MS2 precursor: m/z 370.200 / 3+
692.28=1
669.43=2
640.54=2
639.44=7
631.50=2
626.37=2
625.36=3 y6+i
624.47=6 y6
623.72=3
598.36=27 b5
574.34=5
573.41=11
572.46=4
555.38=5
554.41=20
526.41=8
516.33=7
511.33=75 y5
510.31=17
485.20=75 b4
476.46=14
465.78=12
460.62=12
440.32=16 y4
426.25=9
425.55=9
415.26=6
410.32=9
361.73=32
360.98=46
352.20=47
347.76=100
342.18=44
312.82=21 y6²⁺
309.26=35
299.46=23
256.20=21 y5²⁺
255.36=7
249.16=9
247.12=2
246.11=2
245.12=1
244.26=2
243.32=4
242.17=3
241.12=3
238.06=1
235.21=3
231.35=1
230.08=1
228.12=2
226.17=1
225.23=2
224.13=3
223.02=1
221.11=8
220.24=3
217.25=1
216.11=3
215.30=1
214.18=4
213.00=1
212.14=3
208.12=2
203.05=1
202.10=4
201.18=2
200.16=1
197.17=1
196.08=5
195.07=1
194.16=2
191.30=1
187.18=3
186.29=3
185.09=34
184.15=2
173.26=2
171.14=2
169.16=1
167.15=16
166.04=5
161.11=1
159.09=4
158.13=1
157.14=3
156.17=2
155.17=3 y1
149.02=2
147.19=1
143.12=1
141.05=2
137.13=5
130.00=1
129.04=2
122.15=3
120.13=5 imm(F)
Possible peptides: {"HFEAIADAVK[+8.0142]": "80%", "none of these": "20%"}
Measured neutral mass: 1107.578 Da

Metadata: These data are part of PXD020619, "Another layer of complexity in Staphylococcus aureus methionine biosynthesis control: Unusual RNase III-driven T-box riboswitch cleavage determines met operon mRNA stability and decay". Sample organism: Staphylococcus aureus subsp. aureus str. Newman. The sample: strain: Newman; material: cells; medium: chemically defined medium without methionine; treatment: methionine addition after methionine deprivation; dose: 10 mM methionine. Enzyme: trypsin. Fragment m/z values are accurate only to about 0.5.